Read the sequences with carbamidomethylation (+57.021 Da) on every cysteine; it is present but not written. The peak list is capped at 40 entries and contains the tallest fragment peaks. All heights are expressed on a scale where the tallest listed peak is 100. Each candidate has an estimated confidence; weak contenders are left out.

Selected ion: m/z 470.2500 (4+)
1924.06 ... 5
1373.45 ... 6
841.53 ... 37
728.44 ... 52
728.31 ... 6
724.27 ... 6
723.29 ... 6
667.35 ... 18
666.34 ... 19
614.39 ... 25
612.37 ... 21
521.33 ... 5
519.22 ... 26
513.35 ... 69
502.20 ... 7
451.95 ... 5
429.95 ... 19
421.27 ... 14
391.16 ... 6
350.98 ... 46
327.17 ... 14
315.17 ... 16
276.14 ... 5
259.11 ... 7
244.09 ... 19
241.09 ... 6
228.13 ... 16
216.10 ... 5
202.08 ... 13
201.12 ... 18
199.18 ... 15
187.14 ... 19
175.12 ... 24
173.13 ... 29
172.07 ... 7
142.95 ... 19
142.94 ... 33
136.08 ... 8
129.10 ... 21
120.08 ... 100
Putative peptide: M(+15.99)KDQFGNSIINTPLKR (confidence 90%)
Modifications: oxidation on M1 | Molecular formula: C81H136N24O25S | Precursor mass error: -6.4 ppm | Cleavages seen: 9 of 15 | Taxon: Homo sapiens
Ion assignments:
120.08 → imm(F)
172.07 → internal GN
173.13 → internal SI-CO
175.12 → y(1)
201.12 → internal SI
202.08 → internal NS
216.10 → internal NT
228.13 → internal IN
241.09 → internal GNS-H2O
244.09 → internal DQ
259.11 → internal GNS
276.14 → b(2)
315.17 → internal NSI
327.17 → b(3)-CH4SO
391.16 → b(3)
421.27 → y(7)^2
502.20 → b(4)-NH3
513.35 → y(4)
519.22 → b(4)
521.33 → y(9)^2
614.39 → y(5)
728.44 → y(6)
841.53 → y(7)

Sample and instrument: organism=Homo sapiens. The sample was digested using trypsin. Fragmentation by HCD.